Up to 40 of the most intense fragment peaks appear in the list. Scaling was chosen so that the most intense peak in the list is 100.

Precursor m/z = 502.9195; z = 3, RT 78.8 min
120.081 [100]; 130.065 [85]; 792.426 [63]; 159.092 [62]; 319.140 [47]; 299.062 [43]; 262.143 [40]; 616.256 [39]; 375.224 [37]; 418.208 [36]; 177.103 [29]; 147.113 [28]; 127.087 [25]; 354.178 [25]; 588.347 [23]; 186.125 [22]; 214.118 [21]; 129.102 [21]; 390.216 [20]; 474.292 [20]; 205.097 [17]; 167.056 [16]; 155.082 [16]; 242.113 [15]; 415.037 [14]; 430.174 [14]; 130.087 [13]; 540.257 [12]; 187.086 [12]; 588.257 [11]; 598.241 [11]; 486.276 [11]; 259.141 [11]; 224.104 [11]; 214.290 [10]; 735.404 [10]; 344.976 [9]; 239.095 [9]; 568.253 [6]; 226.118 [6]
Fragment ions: {"y1 +K": 147.11, "y2 +D": 262.14, "y3 +I": 375.22, "y4 +V": 474.29, "y6 +FN": 735.40, "y7 +G": 792.43, "b2 +GP": 155.08, "b3 +S": 242.11, "b5 +GM": 430.17, "b6 +W": 616.26, "y1-18": 129.10, "y1-17": 130.09, "b3-18": 224.10, "b6-18": 598.24, "a2": 127.09, "a3": 214.12, "a6": 588.26, "internal-GF-28": 177.10, "internal-GF": 205.10, "internal-GFN": 319.14, "internal-VGFN": 418.21, "Imm-F": 120.08, "Imm-W": 159.09}
Match: GPSGMWVGFNVIDK
Posterior probability: 99%
Alternatives: n/a
Modifications: none | Mass error: +2.0 ppm | Explained intensity: 67% | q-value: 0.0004 | Neutral mass: 1505.737 Da | Order taken from the database: G1-P2, G4-M5, F9-N10

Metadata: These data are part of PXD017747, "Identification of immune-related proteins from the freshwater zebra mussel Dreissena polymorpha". Sample from Dreissena polymorpha. The protease used was trypsin. Acquired on Q Exactive HF.